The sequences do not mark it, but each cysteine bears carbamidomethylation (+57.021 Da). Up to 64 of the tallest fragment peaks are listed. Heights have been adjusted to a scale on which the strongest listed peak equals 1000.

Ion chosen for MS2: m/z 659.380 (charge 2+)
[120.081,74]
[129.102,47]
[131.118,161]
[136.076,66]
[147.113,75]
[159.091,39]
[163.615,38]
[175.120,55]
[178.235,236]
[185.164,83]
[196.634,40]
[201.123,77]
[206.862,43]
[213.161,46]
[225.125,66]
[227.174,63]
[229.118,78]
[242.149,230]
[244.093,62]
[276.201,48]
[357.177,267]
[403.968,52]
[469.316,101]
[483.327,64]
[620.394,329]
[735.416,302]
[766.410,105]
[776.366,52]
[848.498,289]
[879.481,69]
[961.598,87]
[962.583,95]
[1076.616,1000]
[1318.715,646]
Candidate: LQDLLDGFIRK (0.99)
PTMs: none | Backbone bonds with an ion: 6 of 10 | Measured neutral mass: 1316.745 Da | Residues the ladder does not order: L1-Q2, G7-R10
Assigned peaks:
[120.081,74] imm(F)
[129.102,47] y1-H2O
[131.118,161] n/a
[136.076,66] n/a
[147.113,75] y1
[159.091,39] n/a
[163.615,38] n/a
[175.120,55] n/a
[178.235,236] n/a
[185.164,83] n/a
[196.634,40] n/a
[201.123,77] internal DL-CO
[206.862,43] n/a
[213.161,46] n/a
[225.125,66] b2-NH3
[227.174,63] internal LL
[229.118,78] internal DL
[242.149,230] b2
[244.093,62] internal QD
[276.201,48] n/a
[357.177,267] b3
[403.968,52] n/a
[469.316,101] n/a
[483.327,64] n/a
[620.394,329] y5
[735.416,302] y6
[766.410,105] n/a
[776.366,52] n/a
[848.498,289] y7
[879.481,69] n/a
[961.598,87] y8
[962.583,95] n/a
[1076.616,1000] y9
[1318.715,646] n/a

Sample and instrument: The study's record names Spodoptera frugiperda and Trichoplusia ni. Proteolysis was carried out with trypsin. Fragments with a clear isotope pattern were recalculated as singly charged ions.